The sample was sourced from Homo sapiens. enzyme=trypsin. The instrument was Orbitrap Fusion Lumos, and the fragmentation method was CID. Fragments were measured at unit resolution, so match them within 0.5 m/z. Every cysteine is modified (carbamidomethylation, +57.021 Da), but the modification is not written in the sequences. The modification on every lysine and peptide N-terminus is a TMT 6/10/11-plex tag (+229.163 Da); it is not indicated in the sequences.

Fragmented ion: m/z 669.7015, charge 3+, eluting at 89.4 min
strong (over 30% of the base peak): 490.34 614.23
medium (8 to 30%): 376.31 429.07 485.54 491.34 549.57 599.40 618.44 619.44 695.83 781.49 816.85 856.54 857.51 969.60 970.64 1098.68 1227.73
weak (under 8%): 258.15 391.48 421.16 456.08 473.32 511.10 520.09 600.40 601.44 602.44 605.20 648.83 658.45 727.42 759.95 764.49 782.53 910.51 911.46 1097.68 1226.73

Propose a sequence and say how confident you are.
QLQQELQEYQNK
Est. probability: 99%

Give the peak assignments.
376.31: y1 | 391.48: y4²⁺ | 429.07: b5²⁺ | 473.32: y2-NH3 | 485.54: b6²⁺ | 490.34: y2 | 491.34: y2 M+1 | 520.09: y6²⁺ | 549.57: b7²⁺ | 599.40: b3 | 601.44: y3-NH3 | 602.44: y3-NH3 M+1 | 614.23: b8²⁺ | 618.44: y3 | 619.44: y3 M+1 | 695.83: b9²⁺ or y9-H2O²⁺ | 727.42: b4 | 764.49: y4-NH3 | 781.49: y4 | 782.53: y4 M+1 | 856.54: b5 | 910.51: y5 | 911.46: y5 M+1 | 969.60: b6 | 1097.68: b7 | 1226.73: b8